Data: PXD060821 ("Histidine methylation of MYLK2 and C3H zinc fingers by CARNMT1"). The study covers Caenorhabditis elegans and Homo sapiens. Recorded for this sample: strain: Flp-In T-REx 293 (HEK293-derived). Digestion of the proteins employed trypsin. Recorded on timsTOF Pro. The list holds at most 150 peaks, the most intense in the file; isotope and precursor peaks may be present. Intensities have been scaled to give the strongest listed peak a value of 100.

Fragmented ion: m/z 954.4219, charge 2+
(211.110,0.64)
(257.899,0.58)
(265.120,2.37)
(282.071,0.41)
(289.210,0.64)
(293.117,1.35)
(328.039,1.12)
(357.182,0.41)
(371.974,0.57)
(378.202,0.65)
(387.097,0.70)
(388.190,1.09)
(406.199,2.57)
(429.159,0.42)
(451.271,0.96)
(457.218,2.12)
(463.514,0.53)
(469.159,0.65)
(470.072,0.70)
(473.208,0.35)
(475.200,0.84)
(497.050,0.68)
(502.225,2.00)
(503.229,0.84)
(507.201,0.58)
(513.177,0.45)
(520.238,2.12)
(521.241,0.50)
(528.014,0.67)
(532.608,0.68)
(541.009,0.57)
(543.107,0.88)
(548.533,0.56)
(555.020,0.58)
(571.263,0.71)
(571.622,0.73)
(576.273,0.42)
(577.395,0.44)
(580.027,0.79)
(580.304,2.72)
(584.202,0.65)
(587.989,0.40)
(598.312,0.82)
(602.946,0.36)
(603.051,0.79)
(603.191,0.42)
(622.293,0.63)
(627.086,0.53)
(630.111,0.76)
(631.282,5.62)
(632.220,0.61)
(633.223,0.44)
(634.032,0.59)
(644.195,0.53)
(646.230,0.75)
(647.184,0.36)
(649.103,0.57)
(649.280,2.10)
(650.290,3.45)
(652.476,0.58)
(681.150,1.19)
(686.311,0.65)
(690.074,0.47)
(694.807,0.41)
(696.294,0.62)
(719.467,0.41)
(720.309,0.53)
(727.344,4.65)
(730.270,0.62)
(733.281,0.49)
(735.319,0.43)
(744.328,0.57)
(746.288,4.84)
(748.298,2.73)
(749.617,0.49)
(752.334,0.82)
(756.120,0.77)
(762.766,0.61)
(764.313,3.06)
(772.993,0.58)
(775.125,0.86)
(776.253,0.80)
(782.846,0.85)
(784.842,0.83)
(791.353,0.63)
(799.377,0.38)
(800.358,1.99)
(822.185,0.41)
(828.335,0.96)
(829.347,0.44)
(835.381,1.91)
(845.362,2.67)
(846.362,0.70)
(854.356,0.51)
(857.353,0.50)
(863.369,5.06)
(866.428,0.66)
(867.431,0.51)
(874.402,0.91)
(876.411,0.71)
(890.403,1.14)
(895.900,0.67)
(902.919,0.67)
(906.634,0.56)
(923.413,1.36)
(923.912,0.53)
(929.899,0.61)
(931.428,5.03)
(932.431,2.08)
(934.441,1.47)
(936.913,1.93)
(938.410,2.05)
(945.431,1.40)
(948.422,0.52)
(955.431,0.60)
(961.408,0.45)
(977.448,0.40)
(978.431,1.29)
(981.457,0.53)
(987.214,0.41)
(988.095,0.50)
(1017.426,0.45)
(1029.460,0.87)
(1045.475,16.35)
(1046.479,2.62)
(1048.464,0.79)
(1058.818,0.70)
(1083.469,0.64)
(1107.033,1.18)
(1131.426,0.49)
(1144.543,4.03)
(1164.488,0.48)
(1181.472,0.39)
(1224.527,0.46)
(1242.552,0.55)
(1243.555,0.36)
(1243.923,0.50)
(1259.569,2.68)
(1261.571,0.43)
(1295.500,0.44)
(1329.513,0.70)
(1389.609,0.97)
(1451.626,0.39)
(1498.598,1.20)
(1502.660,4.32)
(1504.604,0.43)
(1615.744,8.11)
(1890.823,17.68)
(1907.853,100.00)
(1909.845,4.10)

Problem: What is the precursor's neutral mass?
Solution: It comes to 1906.829 Da, via (m/z − 1.00728) × 2.

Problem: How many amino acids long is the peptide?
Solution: Number of residues: 15.

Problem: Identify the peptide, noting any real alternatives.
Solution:
* EYLNEDVNGFM[Oxidation]EYLR (prob. 0.99)

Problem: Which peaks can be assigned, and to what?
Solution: 265.120 -> a2, 293.117 -> b2, 378.202 -> a3, 388.190 -> b3-H2O, 406.199 -> b3, 451.271 -> y3, 457.218 -> y7-H2O^2, 502.225 -> b4-H2O, 503.229 -> b4-H2O 13C, 520.238 -> b4, 521.241 -> b4 13C, 580.304 -> y4, 631.282 -> b5-H2O, 649.280 -> b5, 694.807 -> y11^2, 727.344 -> y5, 746.288 -> b6-H2O, 764.313 -> b6, 799.377 -> y13-H2O^2, 835.381 -> a7, 845.362 -> b7-H2O, 846.362 -> b7-H2O 13C, 863.369 -> b7, 867.431 -> y7-CH4SO, 874.402 -> y6, 931.428 -> y7, 932.431 -> y7 13C, 945.431 -> prec-H2O^2, 1017.426 -> b9-NH3, 1045.475 -> y8, 1046.479 -> y8 13C, 1144.543 -> y9, 1164.488 -> b10-NH3, 1242.552 -> y10-NH3, 1243.555 -> y10-NH3 13C, 1259.569 -> y10, 1502.660 -> y12, 1615.744 -> y13, 1907.853 -> prec